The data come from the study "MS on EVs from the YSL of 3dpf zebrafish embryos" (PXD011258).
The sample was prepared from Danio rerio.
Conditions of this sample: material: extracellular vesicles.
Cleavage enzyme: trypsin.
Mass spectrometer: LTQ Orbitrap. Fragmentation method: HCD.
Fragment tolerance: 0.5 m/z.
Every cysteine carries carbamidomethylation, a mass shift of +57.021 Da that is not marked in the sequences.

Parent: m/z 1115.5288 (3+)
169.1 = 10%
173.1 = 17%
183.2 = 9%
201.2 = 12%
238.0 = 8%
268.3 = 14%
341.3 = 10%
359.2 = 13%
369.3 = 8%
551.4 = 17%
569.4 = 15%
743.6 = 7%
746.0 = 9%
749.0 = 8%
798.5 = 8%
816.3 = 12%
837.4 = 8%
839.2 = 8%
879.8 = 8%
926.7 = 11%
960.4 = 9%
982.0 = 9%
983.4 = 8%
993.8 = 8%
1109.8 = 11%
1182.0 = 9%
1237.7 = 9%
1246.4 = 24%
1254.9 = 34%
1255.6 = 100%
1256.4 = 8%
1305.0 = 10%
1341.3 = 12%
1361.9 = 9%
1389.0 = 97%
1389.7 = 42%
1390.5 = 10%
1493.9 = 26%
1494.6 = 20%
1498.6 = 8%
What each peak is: y7 839.2, y13 2+ 749.0, y24 2+ 1254.9, y24 3+ 837.4, y25 2+ 1305.0, y27 2+ 1389.0, y29 2+ 1493.9, b2 201.2, b4 359.2, b6 569.4, b8 2+ 369.3, b2-H2O 183.2, b4-H2O 341.3, b6-H2O 551.4, a2 173.1, y24-H2O 2+ or y24-NH3 2+ 1246.4, prec-H2O 3+ 1109.8
Sequence: TVGTPIPAVPGSTNTGTVPTPDKDSDSMETEDK
Reliability: 0.60